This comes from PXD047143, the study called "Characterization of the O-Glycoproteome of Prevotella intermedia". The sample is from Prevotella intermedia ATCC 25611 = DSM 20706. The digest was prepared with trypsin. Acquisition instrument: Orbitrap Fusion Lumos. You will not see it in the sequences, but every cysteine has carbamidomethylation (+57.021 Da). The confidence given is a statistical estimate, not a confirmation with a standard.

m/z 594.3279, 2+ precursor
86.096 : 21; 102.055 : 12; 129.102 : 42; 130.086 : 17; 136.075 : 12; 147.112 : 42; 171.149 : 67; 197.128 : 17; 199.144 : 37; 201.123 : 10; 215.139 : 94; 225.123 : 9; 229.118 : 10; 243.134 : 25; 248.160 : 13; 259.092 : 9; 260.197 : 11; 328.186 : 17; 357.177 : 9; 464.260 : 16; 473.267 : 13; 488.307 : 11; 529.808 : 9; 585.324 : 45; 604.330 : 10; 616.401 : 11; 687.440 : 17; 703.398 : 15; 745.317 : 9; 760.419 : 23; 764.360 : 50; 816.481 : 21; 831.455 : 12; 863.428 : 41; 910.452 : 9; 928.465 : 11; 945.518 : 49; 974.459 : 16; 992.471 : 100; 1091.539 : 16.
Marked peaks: 147.112 y1; 260.197 y2; 488.307 y4; 616.401 y5; 687.440 y6; 816.481 y7; 945.518 y8; 473.267 y8²⁺; 529.808 y9²⁺; 243.134 b2; 928.465 b8; 129.102 y1-H2O; 130.086 y1-NH3; 464.260 y8-H2O²⁺; 225.123 b2-H2O; 910.452 b8-H2O; 102.055 a1; 215.139 a2; 585.324 precursor-H2O²⁺; 201.123 internal EV-CO; 229.118 internal EV; 259.092 internal EE; 86.096 imm L/I
ID: EIEEAKEVLK [99%]
Mods: none
Chemical formula: C52H90N12O19
Calculated mass: 1186.6445 Da
Precursor mass error: -2.8 ppm
Neutral mass: 1186.641 Da
Order not fixed by the main ion series: E7-V8